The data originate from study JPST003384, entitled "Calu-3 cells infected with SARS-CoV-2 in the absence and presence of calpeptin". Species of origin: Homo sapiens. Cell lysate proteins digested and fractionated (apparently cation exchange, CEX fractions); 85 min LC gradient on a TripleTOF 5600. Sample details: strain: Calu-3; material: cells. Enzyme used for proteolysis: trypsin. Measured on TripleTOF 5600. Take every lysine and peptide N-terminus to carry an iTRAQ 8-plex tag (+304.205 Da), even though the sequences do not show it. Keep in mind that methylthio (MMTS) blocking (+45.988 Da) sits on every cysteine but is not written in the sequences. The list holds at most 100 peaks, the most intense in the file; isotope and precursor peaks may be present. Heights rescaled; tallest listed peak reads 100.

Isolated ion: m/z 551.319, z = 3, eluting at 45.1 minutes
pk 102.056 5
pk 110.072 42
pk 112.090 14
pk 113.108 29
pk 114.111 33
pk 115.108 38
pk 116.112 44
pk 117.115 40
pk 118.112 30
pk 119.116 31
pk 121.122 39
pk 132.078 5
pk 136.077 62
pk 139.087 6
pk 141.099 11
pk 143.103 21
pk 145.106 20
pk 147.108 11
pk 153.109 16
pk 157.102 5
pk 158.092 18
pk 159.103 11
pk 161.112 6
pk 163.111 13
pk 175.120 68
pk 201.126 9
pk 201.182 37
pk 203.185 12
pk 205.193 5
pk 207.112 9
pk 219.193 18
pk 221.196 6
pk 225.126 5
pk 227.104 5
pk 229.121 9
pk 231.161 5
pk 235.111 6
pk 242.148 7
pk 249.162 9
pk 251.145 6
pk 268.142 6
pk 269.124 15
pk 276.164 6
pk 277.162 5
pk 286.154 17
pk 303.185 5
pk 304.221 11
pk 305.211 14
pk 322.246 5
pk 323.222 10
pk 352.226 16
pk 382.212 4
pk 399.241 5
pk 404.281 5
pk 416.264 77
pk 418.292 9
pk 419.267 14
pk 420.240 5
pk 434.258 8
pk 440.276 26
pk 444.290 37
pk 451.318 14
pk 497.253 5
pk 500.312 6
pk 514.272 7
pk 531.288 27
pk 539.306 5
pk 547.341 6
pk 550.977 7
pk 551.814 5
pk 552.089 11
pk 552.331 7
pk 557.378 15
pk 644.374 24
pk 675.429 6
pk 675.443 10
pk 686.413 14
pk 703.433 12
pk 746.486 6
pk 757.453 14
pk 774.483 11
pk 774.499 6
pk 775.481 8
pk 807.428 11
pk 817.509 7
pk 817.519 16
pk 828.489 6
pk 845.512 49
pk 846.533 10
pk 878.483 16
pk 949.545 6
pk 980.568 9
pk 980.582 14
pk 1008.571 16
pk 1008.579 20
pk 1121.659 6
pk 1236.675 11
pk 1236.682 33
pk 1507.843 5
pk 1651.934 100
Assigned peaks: 416.264 y3 | 175.120 y1 | 136.077 immonium Y | 845.512 b5 | 116.112 reporter ion | 117.115 reporter ion | 121.122 reporter ion | 115.108 reporter ion | 1236.682 b8 | 114.111 reporter ion | 119.116 reporter ion | 118.112 reporter ion | 113.108 reporter ion | 531.288 y4 | 644.374 y5 | 1008.579 b6 | 158.092 y1-NH3 | 286.154 y2-NH3 | 352.226 b3++ | 817.519 a5 | 878.483 y7 | 557.378 b2-NH3 | 757.453 b4-NH3 | 305.211 intact tag | 686.413 b3-NH3 | 980.582 a6 | 703.433 b3 | 774.483 b4 | 807.428 y6 | 675.443 a3 | 775.481 b4 M+1 | 242.148 internal-LQ | 514.272 y4-NH3 | 828.489 b5-NH3 | 1121.659 b7 | 746.486 a4 | 102.056 immonium E | 399.241 y3-NH3 | 231.161 b1++
Call: RLEAAYLDLQR
Reliability: 99%
Other candidates: none close
Monoisotopic mass: 1650.9360 Da
Cleavages seen: 8 of 10
Taxon: Homo sapiens